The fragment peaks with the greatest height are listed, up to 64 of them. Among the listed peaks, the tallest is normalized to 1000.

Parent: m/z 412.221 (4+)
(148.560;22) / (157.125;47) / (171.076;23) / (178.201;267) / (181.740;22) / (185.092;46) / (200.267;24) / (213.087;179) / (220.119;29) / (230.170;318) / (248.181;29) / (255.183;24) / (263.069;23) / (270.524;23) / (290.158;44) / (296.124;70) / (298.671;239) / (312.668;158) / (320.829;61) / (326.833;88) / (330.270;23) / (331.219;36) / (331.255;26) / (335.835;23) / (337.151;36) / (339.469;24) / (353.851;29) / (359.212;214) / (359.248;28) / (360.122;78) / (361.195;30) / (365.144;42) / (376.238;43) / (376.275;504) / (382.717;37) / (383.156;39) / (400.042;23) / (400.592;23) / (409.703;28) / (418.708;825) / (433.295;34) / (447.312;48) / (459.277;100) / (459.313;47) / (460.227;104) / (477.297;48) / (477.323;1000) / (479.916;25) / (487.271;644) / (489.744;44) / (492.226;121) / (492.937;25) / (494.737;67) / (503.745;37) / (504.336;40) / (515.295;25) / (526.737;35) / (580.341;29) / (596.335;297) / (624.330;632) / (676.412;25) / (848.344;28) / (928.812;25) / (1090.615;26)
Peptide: (+229.16)-EQHPDM(+15.99)SVTK(+229.16)
Assignment confidence: 0.99
Monoisotopic mass: 1644.8547 Da
Share of listed intensity explained: 73%
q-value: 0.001
Order not fixed by the main ion series: S7-V8
Peaks accounted for:
(148.560;22) [?] / (157.125;47) [?] / (171.076;23) [?] / (178.201;267) [?] / (181.740;22) [?] / (185.092;46) [internal PD-CO] / (200.267;24) [?] / (213.087;179) [internal PD] / (220.119;29) [?] / (230.170;318) [intact tag] / (248.181;29) [?] / (255.183;24) [?] / (263.069;23) [internal DM(+15.99)] / (270.524;23) [?] / (290.158;44) [?] / (296.124;70) [?] / (298.671;239) [?] / (312.668;158) [b3(2+)] / (320.829;61) [?] / (326.833;88) [?] / (330.270;23) [?] / (331.219;36) [a1] / (331.255;26) [?] / (335.835;23) [?] / (337.151;36) [?] / (339.469;24) [?] / (353.851;29) [?] / (359.212;214) [b1] / (359.248;28) [y1-NH3] / (360.122;78) [internal PDM(+15.99)] / (361.195;30) [b4(2+)] / (365.144;42) [?] / (376.238;43) [?] / (376.275;504) [y1] / (382.717;37) [?] / (383.156;39) [?] / (400.042;23) [?] / (400.592;23) [?] / (409.703;28) [b5-H2O(2+)] / (418.708;825) [b5(2+)] / (433.295;34) [?] / (447.312;48) [?] / (459.277;100) [a2] / (459.313;47) [y2-H2O] / (460.227;104) [?] / (477.297;48) [?] / (477.323;1000) [y2] / (479.916;25) [?] / (487.271;644) [b2] / (489.744;44) [?] / (492.226;121) [b6(2+)] / (492.937;25) [?] / (494.737;67) [?] / (503.745;37) [?] / (504.336;40) [?] / (515.295;25) [?] / (526.737;35) [b7-H2O(2+)] / (580.341;29) [?] / (596.335;297) [a3] / (624.330;632) [b3] / (676.412;25) [?] / (848.344;28) [?] / (928.812;25) [?] / (1090.615;26) [?]

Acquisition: The biological material was derived from Mus musculus. The sample: run type: fraction series; material: liver; genotype: Hlcs floxed; time: 24 h fasted; tmt mix: eGFP-injected control and iCre-injected Hlcs liver knockout; fraction: 24. Peptides were generated by digestion with trypsin. Setup: Orbitrap Fusion Lumos, HCD.